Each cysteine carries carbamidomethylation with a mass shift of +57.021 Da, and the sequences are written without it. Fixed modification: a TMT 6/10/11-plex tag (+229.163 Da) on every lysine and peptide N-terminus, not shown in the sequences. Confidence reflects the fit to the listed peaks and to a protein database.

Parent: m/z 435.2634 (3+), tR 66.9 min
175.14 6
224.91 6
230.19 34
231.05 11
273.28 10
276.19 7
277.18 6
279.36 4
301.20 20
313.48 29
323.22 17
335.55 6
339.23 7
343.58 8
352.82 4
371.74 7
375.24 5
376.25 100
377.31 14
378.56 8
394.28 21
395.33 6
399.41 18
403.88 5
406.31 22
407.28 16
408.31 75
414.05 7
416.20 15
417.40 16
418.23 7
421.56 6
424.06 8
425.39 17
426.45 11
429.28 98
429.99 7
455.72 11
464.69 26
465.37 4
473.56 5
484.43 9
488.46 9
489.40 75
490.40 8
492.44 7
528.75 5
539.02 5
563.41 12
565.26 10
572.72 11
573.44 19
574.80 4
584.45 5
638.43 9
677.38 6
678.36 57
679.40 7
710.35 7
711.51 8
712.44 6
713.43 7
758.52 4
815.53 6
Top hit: SVFDHLK, probability 98%
Molecular formula: C55[13C]8H100N12[15N]2O15; Precursor error: -1.4 ppm; Intensity explained: 52%; Bond coverage: 5 of 6; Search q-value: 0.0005; Residues whose order the peaks leave open: S1-V2
Ion assignments:
376.25	y1
377.31	y1 isotope
399.41	b5-H2O^2+
408.31	b5^2+
416.20	b2
429.28	prec-H2O^3+
455.72	b6-H2O^2+
464.69	b6^2+
489.40	y2
490.40	y2 isotope
563.41	b3
678.36	b4
679.40	b4 isotope
815.53	b5

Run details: Species sampled: Synechococcus elongatus PCC 7942 = FACHB-805. Sample details: strain: PCC 7942; time: dusk; extract: insoluble pellet fraction. Proteolysis: trypsin. Spectra were recorded on Orbitrap Fusion Lumos using CID fragmentation. Fragment masses are of low resolution, good to about 0.5 m/z.